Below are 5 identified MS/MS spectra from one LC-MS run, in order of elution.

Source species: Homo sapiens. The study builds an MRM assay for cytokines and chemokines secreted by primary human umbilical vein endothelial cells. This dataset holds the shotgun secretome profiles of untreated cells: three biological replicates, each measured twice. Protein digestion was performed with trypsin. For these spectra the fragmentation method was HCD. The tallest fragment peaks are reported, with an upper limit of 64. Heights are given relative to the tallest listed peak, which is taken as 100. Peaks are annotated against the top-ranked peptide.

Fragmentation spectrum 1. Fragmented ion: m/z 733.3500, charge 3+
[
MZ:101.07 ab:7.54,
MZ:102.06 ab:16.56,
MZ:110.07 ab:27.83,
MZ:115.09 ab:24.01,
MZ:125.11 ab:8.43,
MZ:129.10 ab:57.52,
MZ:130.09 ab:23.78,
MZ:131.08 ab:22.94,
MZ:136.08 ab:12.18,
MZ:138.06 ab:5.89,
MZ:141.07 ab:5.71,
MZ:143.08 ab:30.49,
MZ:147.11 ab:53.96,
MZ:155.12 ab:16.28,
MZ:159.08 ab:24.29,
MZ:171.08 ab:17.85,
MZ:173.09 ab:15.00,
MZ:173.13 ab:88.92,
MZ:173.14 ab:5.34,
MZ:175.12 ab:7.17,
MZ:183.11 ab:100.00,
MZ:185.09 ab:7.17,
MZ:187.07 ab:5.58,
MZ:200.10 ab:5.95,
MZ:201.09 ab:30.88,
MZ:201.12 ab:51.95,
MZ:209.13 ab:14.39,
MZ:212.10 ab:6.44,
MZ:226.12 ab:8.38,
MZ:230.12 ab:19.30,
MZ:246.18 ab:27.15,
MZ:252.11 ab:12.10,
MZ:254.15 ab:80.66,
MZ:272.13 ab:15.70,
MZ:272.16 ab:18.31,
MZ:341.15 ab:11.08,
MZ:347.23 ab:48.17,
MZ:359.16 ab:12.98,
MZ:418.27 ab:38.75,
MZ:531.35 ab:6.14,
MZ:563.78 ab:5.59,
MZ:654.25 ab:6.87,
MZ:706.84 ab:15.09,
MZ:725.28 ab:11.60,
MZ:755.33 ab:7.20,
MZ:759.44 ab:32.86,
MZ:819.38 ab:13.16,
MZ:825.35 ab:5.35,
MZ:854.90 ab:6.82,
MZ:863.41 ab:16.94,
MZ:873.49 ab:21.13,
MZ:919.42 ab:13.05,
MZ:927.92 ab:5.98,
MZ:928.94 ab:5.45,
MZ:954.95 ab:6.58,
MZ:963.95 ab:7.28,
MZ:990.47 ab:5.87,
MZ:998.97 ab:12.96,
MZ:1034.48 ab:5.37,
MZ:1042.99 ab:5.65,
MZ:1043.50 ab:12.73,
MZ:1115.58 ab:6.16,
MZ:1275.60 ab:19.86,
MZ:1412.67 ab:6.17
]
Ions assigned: 147.11 y(1) +K; 246.18 y(2) +V; 347.23 y(3) +T; 418.27 y(4) +A; 531.35 y(5) +L; 759.44 y(8) +GGN; 873.49 y(9) +N; 1115.58 y(11) +NQ; 1275.60 y(12) +C[+57.0215]; 1412.67 y(13) +H; 706.84 y(13)++; 863.41 y(16)++ +AQN; 927.92 y(17)++ +E; 998.97 y(19)++ +AA; 201.12 b(2) +LS; 272.16 b(3) +A; 129.10 y(1)-H2O; 130.09 y(1)-NH3; 755.33 y(14)-NH3++; 819.38 y(15)-NH3++; 854.90 y(16)-NH3++; 919.42 y(17)-NH3++; 954.95 y(18)-NH3++; 990.47 y(19)-NH3++; 183.11 b(2)-H2O; 254.15 b(3)-H2O; 825.35 b(16)-NH3++; 173.13 a(2); 115.09 internal-AA-CO; 131.08 internal-SA-CO; 141.07 internal-SA-H2O; 143.08 internal-AA; 159.08 internal-SA; 173.09 internal-AT; 200.10 internal-AQ; 201.09 internal-AE; 212.10 internal-SAA-H2O; 230.12 internal-SAA; 252.11 internal-NH; 272.13 internal-AAE; 359.16 internal-SAAE; 101.07 Q immonium; 102.06 E immonium; 110.07 H immonium
Leading candidate: LSAAEAQNHC[+57.0215]NQNGGNLATVK as its M+1 isotope (strong, 85%)
Order taken from the database: L1-S2, A6-N8, N11-Q12, G14-N16

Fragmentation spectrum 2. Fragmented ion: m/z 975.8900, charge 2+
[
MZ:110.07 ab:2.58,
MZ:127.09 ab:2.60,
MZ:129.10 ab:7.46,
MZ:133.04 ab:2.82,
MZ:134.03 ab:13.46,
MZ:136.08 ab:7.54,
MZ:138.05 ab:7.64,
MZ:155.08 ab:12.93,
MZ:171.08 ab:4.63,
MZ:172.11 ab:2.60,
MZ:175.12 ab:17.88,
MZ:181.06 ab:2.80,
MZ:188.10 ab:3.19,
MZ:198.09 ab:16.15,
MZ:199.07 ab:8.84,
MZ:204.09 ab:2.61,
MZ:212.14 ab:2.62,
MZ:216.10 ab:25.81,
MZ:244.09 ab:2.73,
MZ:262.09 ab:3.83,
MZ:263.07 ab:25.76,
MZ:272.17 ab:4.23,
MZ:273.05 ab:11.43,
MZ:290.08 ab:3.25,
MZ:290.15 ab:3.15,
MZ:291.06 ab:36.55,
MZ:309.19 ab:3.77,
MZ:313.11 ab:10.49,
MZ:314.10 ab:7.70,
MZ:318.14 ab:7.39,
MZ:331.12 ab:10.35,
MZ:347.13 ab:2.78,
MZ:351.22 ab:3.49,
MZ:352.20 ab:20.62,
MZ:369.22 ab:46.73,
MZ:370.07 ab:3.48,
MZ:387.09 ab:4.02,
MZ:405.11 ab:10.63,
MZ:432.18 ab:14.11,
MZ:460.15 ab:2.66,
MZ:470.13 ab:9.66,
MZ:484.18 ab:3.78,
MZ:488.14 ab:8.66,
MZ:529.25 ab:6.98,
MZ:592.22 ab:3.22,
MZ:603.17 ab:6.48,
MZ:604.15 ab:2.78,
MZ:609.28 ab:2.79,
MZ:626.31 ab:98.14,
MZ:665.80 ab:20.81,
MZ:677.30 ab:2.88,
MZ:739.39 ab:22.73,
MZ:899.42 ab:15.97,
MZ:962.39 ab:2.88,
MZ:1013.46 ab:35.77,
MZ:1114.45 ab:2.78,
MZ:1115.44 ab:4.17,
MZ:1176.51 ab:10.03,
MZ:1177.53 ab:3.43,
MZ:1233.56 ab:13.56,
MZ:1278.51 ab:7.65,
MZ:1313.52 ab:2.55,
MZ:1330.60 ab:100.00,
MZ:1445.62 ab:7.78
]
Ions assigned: 175.12 y(1) +R; 272.17 y(2) +P; 369.22 y(3) +P; 529.25 y(4) +C[+57.0215]; 626.31 y(5) +P; 739.39 y(6) +L; 899.42 y(7) +C[+57.0215]; 1013.46 y(8) +N; 1233.56 y(10) +GY; 1330.60 y(11) +P; 665.80 y(11)++; 1445.62 y(12) +D; 290.08 b(2) +C[+57.0215]E; 405.11 b(3) +N[+0.9840]; 351.22 y(3)-H2O; 352.20 y(3)-NH3; 609.28 y(5)-NH3; 387.09 b(3)-H2O; 488.14 b(4)-H2O; 603.17 b(5)-H2O; 604.15 b(5)-NH3; 133.04 a(1); 262.09 a(2); 127.09 internal-PG-CO; 155.08 internal-PG; 318.14 internal-PGY; 432.18 internal-PGYN; 592.22 internal-PGYNC[+57.0215]; 136.08 Y immonium
Leading candidate: C[+57.0215]EN[+0.9840]TDPGYNC[+57.0215]LPC[+57.0215]PPR (very strong, 99%)
Order taken from the database: C1-E2, G7-Y8

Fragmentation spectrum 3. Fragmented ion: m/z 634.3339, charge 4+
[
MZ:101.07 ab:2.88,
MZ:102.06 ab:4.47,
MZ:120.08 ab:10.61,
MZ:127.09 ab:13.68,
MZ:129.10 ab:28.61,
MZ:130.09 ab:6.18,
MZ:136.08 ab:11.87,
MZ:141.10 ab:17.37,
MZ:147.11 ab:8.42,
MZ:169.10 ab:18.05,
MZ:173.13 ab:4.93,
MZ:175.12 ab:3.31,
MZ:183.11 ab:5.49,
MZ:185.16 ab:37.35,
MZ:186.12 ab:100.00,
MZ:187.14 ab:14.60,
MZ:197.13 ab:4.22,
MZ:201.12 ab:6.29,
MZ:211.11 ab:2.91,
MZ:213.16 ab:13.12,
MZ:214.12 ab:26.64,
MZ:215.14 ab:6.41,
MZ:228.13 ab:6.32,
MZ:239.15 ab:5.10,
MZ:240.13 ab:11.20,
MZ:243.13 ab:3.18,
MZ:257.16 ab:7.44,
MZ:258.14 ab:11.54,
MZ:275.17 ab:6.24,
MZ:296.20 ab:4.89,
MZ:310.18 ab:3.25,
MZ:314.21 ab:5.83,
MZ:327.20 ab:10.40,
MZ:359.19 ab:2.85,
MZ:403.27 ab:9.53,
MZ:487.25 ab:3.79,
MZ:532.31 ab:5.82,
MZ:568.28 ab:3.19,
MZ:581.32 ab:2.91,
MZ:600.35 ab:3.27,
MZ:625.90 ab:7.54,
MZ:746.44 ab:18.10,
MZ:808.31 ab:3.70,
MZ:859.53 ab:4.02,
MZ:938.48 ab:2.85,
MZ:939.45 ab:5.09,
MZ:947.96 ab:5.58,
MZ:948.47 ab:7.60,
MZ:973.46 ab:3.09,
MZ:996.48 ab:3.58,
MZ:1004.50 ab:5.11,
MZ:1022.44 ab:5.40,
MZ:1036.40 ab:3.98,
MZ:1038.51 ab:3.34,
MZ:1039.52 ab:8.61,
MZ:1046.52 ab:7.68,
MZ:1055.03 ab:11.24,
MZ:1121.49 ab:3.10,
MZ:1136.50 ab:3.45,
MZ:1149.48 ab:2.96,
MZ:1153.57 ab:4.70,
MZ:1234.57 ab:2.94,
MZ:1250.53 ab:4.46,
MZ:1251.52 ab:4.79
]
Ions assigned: 147.11 y(1) +K; 275.17 y(2) +Q; 403.27 y(3) +K; 532.31 y(4) +E; 746.44 y(6) +LT; 859.53 y(7) +L; 947.96 y(15)++; 1004.50 y(16)++ +L; 1055.03 y(17)++ +T; 214.12 b(2) +NV; 327.20 b(3) +L; 129.10 y(1)-H2O; 130.09 y(1)-NH3; 257.16 y(2)-H2O; 258.14 y(2)-NH3; 939.45 y(15)-NH3++; 1046.52 y(17)-NH3++; 310.18 b(3)-NH3; 186.12 a(2); 173.13 internal-VT-CO; 183.11 internal-VT-H2O; 185.16 internal-VL-CO; 187.14 internal-TL-CO; 197.13 internal-TL-H2O; 201.12 internal-VT; 213.16 internal-VL; 215.14 internal-TL; 228.13 internal-NL; 296.20 internal-LVT-H2O; 314.21 internal-LVT; 359.19 internal-TEK; 101.07 Q immonium; 102.06 E immonium; 136.08 Y immonium; 948.47 y(15)++ M+1
Leading candidate: NVLVTLYERDEDNNLLTEKQK (very strong, 99%)
Order taken from the database: N1-V2, Y7-N14, L16-T17

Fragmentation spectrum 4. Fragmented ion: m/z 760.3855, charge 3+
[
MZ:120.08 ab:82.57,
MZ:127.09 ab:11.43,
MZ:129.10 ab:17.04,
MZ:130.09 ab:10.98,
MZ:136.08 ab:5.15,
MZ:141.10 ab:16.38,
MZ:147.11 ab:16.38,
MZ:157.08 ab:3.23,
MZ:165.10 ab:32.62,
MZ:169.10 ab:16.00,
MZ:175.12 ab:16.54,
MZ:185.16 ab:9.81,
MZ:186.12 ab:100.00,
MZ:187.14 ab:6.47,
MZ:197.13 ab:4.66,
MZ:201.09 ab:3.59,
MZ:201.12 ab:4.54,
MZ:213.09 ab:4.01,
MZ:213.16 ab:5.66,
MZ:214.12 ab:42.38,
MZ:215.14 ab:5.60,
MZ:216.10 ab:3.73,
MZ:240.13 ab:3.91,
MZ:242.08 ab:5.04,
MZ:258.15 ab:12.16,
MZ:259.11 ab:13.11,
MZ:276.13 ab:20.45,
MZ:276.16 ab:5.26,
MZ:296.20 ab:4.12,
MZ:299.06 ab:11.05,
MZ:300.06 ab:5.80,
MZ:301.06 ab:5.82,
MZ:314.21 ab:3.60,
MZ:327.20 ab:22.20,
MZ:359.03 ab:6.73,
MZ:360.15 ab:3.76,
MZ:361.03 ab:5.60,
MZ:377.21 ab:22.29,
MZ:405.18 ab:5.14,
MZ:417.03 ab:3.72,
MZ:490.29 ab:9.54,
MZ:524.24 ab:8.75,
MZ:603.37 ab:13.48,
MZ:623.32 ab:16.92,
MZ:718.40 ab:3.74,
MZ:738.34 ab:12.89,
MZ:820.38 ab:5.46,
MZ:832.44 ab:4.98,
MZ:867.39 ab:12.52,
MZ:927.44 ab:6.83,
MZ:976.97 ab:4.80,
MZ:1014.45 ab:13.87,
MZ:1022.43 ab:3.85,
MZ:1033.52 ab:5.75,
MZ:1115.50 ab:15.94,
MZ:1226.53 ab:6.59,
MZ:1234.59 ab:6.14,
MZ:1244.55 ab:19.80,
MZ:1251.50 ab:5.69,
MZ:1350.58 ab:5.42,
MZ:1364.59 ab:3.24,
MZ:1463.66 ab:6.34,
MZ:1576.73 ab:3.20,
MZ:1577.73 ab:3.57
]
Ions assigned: 147.11 y(1) +K; 276.16 y(2) +E; 377.21 y(3) +T; 490.29 y(4) +L; 603.37 y(5) +L; 718.40 y(6) +N[+0.9840]; 832.44 y(7) +N; 820.38 y(13)++; 927.44 y(15)++ +TL; 976.97 y(16)++ +V; 1033.52 y(17)++ +L; 214.12 b(2) +NV; 327.20 b(3) +L; 129.10 y(1)-H2O; 130.09 y(1)-NH3; 258.15 y(2)-H2O; 186.12 a(2); 296.20 internal-LVT-H2O; 314.21 internal-LVT; 136.08 Y immonium
Leading candidate: NVLVTLYERDEDNN[+0.9840]LLTEK (strong, 95%)
Order taken from the database: N1-V2, T5-L6, Y7-D12

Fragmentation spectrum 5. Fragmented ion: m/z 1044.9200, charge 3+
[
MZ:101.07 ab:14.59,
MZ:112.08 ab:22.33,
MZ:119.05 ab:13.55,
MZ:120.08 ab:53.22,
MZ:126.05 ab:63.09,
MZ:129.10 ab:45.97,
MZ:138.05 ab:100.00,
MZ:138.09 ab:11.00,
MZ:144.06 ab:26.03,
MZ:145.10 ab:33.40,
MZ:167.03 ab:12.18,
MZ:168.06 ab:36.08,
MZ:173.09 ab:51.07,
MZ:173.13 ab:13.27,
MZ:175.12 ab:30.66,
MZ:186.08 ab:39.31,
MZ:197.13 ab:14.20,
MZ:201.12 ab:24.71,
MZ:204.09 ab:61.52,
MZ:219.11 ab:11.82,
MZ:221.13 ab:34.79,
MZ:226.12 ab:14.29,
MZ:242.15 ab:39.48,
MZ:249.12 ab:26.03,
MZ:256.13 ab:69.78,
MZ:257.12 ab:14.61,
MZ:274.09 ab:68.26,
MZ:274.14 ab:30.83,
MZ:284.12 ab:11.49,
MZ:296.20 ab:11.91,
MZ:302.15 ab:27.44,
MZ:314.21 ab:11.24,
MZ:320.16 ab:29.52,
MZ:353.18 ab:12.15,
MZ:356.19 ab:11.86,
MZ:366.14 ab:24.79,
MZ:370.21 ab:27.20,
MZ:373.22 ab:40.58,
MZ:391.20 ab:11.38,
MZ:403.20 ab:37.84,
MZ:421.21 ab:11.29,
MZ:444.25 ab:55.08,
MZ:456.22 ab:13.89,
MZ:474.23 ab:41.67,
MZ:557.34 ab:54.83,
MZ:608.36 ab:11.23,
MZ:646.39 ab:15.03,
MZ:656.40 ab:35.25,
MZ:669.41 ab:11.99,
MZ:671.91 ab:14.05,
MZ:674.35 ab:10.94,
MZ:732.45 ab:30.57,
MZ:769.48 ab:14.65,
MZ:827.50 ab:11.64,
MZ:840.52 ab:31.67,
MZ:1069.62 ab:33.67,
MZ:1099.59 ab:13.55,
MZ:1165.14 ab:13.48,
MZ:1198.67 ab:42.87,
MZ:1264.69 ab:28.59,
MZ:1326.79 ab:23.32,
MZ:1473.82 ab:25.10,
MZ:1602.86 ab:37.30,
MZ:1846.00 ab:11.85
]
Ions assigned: 175.12 y(1) +R; 373.22 y(3) +PT; 444.25 y(4) +A; 557.34 y(5) +L; 656.40 y(6) +V; 769.48 y(7) +L; 840.52 y(8) +A; 1069.62 y(10) +TQ; 1198.67 y(11) +E; 1326.79 y(12) +K; 1473.82 y(13) +F; 1602.86 y(14) +E; 173.09 b(2) +TA; 274.14 b(3) +T; 421.21 b(4) +F; 356.19 y(3)-NH3; 256.13 b(3)-H2O; 403.20 b(4)-H2O; 474.23 b(5)-H2O; 674.35 b(7)-H2O; 145.10 a(2); 173.13 internal-IS-CO; 201.12 internal-IS; 219.11 internal-FA; 221.13 internal-TF-CO; 242.15 internal-LQ; 249.12 internal-TF; 257.12 internal-QQ; 296.20 internal-ISI-H2O; 302.15 internal-ATF-H2O; 314.21 internal-ISI; 320.16 internal-ATF; 370.21 internal-LQQ; 391.20 internal-ATFA; 101.07 Q immonium; 120.08 F immonium
Leading candidate: TATFAISILQQLEIEFKETQALVLAPTR as its M+1 isotope (strong, 85%)
Order taken from the database: T1-A2, A5-I14, T19-Q20, P26-T27